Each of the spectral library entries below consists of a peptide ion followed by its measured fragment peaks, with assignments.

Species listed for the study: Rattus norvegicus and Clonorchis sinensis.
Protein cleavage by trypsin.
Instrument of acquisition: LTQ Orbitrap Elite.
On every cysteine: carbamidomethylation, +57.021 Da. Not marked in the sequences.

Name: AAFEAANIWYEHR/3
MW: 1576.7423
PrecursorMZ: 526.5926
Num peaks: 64
104.05 3
110.07 19 immonium H
115.09 22 a2
120.08 100 immonium F
129.10 13
130.09 4
136.08 20 immonium Y
141.10 4
143.08 17 b2
147.11 5
155.08 4
158.09 7 y1-NH3
159.09 26 immonium W
173.09 6 EA-CO internal
173.13 5
175.12 38 y1
183.15 15
186.09 12 AN internal
191.12 12 AF-CO internal
200.14 8
201.09 8 EA internal
201.13 4
211.14 9
212.10 6
217.14 4
219.12 7 AF internal
226.12 7
228.14 4
233.13 5
244.17 3
245.13 5
249.10 6 EH-H2O internal
249.13 23 FE-CO internal
252.15 5
254.12 4 EAA-H2O internal
257.13 12 AAN internal
267.11 6 EH internal
267.15 4
270.11 7
272.13 5 EAA internal
277.12 20 FE internal
288.20 23
295.15 11 y2-NH3
312.18 30 y2
323.14 4
348.16 11 AFE internal
387.18 5 y5-NH3 2+
406.19 4
424.20 4
441.22 11 y3
444.56 4
566.30 4
587.27 4 y4-NH3
604.29 23 y4
619.33 5
679.38 8
739.37 4
790.37 30 y5
791.36 7
792.47 8
903.45 7 y6
1017.49 8 y7
1088.54 5 y8
1159.57 3 y9
Est. probability: 0.99

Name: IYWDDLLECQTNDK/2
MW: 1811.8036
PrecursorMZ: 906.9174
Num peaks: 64
101.07 7 immonium Q
104.05 7
110.07 10
120.08 33
129.10 24 y1-H2O
130.07 16
130.09 8 y1-NH3
132.08 9
133.04 11 immonium C(cam)
136.08 100 immonium Y
147.11 19 y1
159.09 100 immonium W
170.06 12
175.12 9
178.06 6
183.15 6
185.13 15
187.09 9
191.08 14
199.18 20
200.14 16
201.12 11
203.12 16
213.09 6
213.16 7
219.11 7
227.18 12
229.12 6
244.09 8
249.16 36 a2
251.12 11
255.15 17
262.14 11 y2
272.07 6
272.18 38
274.12 6
276.07 6
277.16 9 b2
283.14 8
289.10 11
300.17 17
311.14 6
320.12 11
322.16 7
332.20 6
344.15 19 DDL internal
345.21 13
350.15 10
357.18 9
359.16 6 y3-NH3
376.19 12 y3
391.16 10
400.12 16
417.14 17 WDD internal
451.20 7
457.23 6 DDLL internal
459.22 7 y4-H2O
462.20 11
477.23 9 y4
485.21 7
575.29 8
765.33 10 y6
894.37 6 y7
1010.39 6
Est. probability: 0.99

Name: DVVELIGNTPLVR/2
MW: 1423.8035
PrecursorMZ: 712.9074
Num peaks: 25
110.07 10
120.08 31
129.10 22
136.08 25
159.09 22
175.12 34 y1
183.15 18 PL-CO internal
187.11 96 a2
199.18 16
201.12 26 VE-CO internal
211.14 19 PL internal
215.10 100 b2
215.14 11
229.12 64 VE internal
257.16 18 y2-NH3
314.17 45 b3
443.21 39 b4
467.30 21 y4-NH3
484.32 31 y4
756.43 83 y7
851.51 14 y8-H2O
869.52 51 y8
982.60 32 y9
1111.63 14 y10
1209.58 15
Est. probability: 0.99

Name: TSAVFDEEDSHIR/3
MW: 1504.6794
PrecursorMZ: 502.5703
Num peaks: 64
101.07 6
102.05 11 immonium E
110.07 71 immonium H
112.09 7 immonium R-NH3
116.07 11
120.08 95 immonium F
129.10 46
130.09 6
131.08 8
136.08 100
141.10 7
143.12 24
147.11 7
158.09 7 y1-NH3
159.09 36
161.09 16 a2
166.06 15
169.10 9
171.08 22 b2-H2O
171.11 10
171.15 36
175.12 43 y1
187.05 11
189.09 7 b2
199.14 11
207.12 13
219.15 6
223.16 12
232.11 7
232.14 6
235.12 37
242.11 13 b3-H2O
245.08 7
247.14 9
251.15 10
263.10 7
265.12 8
283.14 25
288.20 12 y2
298.67 45
331.21 7
346.18 26
347.19 15
364.18 8
364.69 8
430.28 9
459.27 42
512.29 14 y4
590.31 21
592.31 6
596.33 24
627.32 8 y5
693.38 33
727.37 11
728.37 12
735.38 9
756.36 8 y6
806.42 43
885.41 7 y7
886.42 7 y7 isotope
914.43 7
1000.44 14 y8
1082.54 7
1148.49 8
Est. probability: 0.99

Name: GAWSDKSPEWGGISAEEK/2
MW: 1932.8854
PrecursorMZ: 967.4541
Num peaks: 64
101.07 2 a2
102.06 3 immonium E
120.08 3
129.07 3 b2
129.10 43 y1-H2O
130.07 9
130.09 9 y1-NH3
131.08 2 SA-CO internal
132.08 3
143.12 2 GI-CO internal
147.11 14 y1
157.10 3 SP-CO internal
159.08 5 SA internal
159.09 100 immonium W
165.10 2
170.06 2
171.11 4 GI internal
180.11 4
185.09 2 SP internal
187.09 9
199.11 3 PE-CO internal
201.09 3 AE internal
226.12 7
227.10 10 PE internal
240.14 6
244.13 8 DK internal
258.15 14 y2-H2O
259.09 2 EE internal
274.12 3 WS internal
276.16 10 y2
282.18 3
288.12 5 SAE internal
301.13 5 WGG internal
308.11 3
310.10 2
313.15 6 SDK-H2O internal
314.14 4 SPE internal
315.15 7 b3
331.16 5 SDK internal
346.14 3
371.14 3 WSD-H2O internal
372.12 4
386.22 3
387.19 8 y3-H2O
389.15 4 WSD internal
402.18 3 b4
405.20 4 y3
413.18 4 PEW internal
418.20 2 SDKS internal
438.16 2
439.15 3
470.21 2 PEWG internal
476.24 5 y4
499.24 2
527.23 4 PEWGG internal
563.27 11 y5
612.32 3
640.32 2 PEWGGI internal
732.34 6 b7
733.37 3 y7
790.40 6 y8
976.48 3 y9
1202.58 4 y11
1524.82 3
Est. probability: 0.99

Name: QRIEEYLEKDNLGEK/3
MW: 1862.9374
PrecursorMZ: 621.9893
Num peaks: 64
102.05 22 immonium E
110.07 19
112.09 5 immonium R-NH3
120.08 12
129.10 68 y1-H2O
130.09 23 y1-NH3
136.08 100 immonium Y
141.10 6
143.12 46 LG-CO internal
147.08 5
147.11 32 y1
158.09 9
159.09 63
171.11 13 LG internal
175.12 34
177.10 7
197.13 8
201.12 6
215.12 6
217.13 6
226.12 6
228.14 5 NL internal
229.12 7
230.08 11 DN internal
232.14 9
240.13 17
243.14 5 IE internal
244.11 6
258.14 15 y2-H2O
261.16 6
265.12 8
268.14 13 b2-NH3
272.16 6
285.17 9 b2
333.18 21 y3
343.16 6 DNL internal
355.16 5
384.17 18
391.18 5
391.23 12
401.19 20 b6-H2O 2+
446.26 7 y4
510.27 7 b4-NH3
522.28 6
527.29 19 b4
560.31 8 y5
605.28 6
614.35 8
619.30 5
628.34 19 a5
639.31 8 b5-NH3
652.83 6 b10 2+
656.34 62 b5
675.33 15 y6
770.31 15
791.41 21 a6
803.43 9 y7
819.40 27 b6
904.49 14 a7
915.46 5 b7-NH3
932.48 16 b7
1033.53 10 a8
1061.52 10 b8
1071.47 8
Est. probability: 0.99